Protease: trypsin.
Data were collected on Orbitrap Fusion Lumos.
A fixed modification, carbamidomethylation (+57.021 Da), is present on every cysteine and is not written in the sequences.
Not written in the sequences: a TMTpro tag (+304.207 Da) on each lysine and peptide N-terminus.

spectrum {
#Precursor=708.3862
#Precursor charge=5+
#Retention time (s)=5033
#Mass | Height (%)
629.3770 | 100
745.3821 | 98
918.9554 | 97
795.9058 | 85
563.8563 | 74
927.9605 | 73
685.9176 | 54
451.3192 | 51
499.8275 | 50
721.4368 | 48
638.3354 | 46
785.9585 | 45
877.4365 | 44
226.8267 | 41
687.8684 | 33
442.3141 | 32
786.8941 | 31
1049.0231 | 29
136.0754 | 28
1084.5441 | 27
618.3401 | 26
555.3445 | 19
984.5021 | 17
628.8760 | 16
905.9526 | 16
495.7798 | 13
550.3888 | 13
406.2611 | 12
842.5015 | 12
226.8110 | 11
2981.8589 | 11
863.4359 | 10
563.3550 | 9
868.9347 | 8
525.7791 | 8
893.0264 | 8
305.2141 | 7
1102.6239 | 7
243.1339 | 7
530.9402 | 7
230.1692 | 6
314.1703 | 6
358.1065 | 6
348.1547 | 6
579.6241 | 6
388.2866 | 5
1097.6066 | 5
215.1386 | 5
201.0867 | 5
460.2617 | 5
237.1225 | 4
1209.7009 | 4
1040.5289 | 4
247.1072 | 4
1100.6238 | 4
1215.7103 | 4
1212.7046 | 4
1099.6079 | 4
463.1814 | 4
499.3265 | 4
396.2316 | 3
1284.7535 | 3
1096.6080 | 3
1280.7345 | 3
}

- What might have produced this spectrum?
  1. TPDERFPGAVDTYTIEALMQDKK - confident

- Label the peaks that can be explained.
  136.0754 is imm. Y; 201.0867 is internal EA; 215.1386 is internal TI; 243.1339 is internal IE; 305.2141 is whole tag; 314.1703 is internal IEA; 406.2611 is b1; 442.3141 is y2++; 451.3192 is y1; 499.8275 is y3++; 525.7791 is b6++; 555.3445 is y4-NH3++; 563.8563 is y4++; 618.3401 is b3; 629.3770 is y5++; 638.3354 is b9++; 685.9176 is y6++; 687.8684 is b10++; 721.4368 is y7++; 745.3821 is b11++; 785.9585 is y8++; 786.8941 is b12-H2O++; 795.9058 is b12++; 842.5015 is y9++; 877.4365 is b13++; 893.0264 is y10++; 918.9554 is b14-H2O++; 927.9605 is b14++; 984.5021 is b15++; 1049.0231 is b16++; 1084.5441 is b17++